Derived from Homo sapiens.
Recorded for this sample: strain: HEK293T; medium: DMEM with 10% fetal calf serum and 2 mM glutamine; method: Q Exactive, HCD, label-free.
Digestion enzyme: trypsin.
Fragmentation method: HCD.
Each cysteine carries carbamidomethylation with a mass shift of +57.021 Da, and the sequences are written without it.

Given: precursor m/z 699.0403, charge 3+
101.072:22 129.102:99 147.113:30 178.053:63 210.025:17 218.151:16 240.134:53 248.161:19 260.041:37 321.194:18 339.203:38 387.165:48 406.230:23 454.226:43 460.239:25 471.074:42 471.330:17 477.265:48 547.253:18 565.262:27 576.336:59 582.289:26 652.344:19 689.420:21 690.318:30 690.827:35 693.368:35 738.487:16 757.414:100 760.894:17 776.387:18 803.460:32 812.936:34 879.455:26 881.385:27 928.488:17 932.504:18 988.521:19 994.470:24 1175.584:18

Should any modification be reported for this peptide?
Yes, it bears cyclisation to pyroglutamate on the N-terminus.

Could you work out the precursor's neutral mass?
Neutral mass = 3 × (m/z − 1.00728) = 2094.099 Da.

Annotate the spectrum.
147.113 → y_1
218.151 → y_2
406.230 → y_4
477.265 → y_5
576.336 → y_6
689.420 → y_7
803.460 → y_8
932.504 → y_9
1175.584 → y_11
652.344 → y_12++
757.414 → y_14++
928.488 → y_17++
240.134 → b_2
339.203 → b_3
454.226 → b_4
582.289 → b_5
129.102 → y_1-H2O
460.239 → y_5-NH3
812.936 → y_15-NH3++
321.194 → b_3-H2O
565.262 → b_5-NH3
693.368 → prec-NH3+++
101.072 → imm. Q

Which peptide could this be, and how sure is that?
* [Gln->pyro-Glu]-QKVDQPLKDQENLVASTAK (very strong)

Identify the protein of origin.
Zinc finger and BTB domain-containing protein 11 (ZBTB11, O95625), residues 475 to 493.

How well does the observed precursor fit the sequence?
The expected m/z is 699.0392, making the error +1.6 ppm.